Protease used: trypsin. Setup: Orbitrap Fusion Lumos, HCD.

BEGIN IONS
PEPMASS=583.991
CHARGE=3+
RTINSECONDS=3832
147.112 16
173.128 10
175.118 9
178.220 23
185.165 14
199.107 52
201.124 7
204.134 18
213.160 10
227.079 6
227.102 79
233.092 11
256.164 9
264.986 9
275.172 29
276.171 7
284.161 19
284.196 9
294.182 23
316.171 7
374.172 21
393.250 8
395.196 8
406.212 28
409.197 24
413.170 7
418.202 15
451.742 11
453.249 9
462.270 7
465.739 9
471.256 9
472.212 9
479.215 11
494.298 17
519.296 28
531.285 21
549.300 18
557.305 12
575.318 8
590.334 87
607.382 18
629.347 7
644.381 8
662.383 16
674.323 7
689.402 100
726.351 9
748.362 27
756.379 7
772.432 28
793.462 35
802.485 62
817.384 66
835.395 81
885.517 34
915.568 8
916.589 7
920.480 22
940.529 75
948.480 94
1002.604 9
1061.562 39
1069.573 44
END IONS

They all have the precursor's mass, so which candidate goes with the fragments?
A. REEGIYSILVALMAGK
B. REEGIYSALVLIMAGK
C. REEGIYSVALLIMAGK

Which one? A, REEGIYSILVALMAGK. Matched b and y ions per candidate: 17 for A, 11 for B and 11 for C.

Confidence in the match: 0.99
Marked peaks:
* 689.402 = y7
* 948.480 = b8
* 590.334 = y6
* 835.395 = b7
* 817.384 = b7-H2O
* 802.485 = y8
* 1061.562 = b9
* 275.172 = y3
* 406.212 = y4
* 519.296 = y5
* 748.362 = b6
* 409.197 = b7-H2O++
* 920.480 = a8
* 531.285 = b9++
* 204.134 = y2
* 147.112 = y1
* 418.202 = b7++
* 185.165 = internal-LV-CO
* 213.160 = internal-LV
* 173.128 = internal-SI-CO
* 284.196 = internal-LVA
* 465.739 = b8-H2O++
* 472.212 = b4
* 1002.604 = y10
* 915.568 = y9
* 201.124 = internal-SI
* 316.171 = internal-ALM